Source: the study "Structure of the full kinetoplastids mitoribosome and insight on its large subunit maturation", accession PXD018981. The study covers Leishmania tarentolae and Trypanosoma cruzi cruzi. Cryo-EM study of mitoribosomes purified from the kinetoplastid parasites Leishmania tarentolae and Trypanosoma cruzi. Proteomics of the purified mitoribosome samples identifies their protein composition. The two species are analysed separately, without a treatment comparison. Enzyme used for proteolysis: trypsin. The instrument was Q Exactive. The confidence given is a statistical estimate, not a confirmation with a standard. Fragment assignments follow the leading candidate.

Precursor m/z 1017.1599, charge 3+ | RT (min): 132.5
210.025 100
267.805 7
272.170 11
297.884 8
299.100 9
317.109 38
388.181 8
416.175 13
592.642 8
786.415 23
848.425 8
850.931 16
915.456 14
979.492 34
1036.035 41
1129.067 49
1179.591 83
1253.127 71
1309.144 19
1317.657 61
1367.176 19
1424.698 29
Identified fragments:
| m/z | ion |
|---|---|
| 272.17 | y2+ |
| 299.10 | b3-H2O+ |
| 317.11 | b3+ |
| 388.18 | a4+ |
| 416.18 | b4+ |
| 786.42 | y13++ |
| 850.93 | y14++ |
| 915.46 | y15++ |
| 979.49 | y16++ |
| 1036.04 | y17++ |
| 1129.07 | y18++ |
| 1179.59 | y19++ |
| 1253.13 | y20++ |
| 1309.14 | y21-NH3++ |
| 1317.66 | y21++ |
| 1367.18 | y22++ |
| 1424.70 | y23++ |
Likeliest peptide: NSDVEFTWLQEEPKNMGPWAYVRPR
Confidence: almost certain
Modified residues: none
Chemical formula: C138H201N37O40S
Calculated mass: 3048.4552 Da
Matched intensity: 80%
Measured neutral mass: 3048.458 Da
Order not shown by the fragments: N1-S2, P13-R23, P24-R25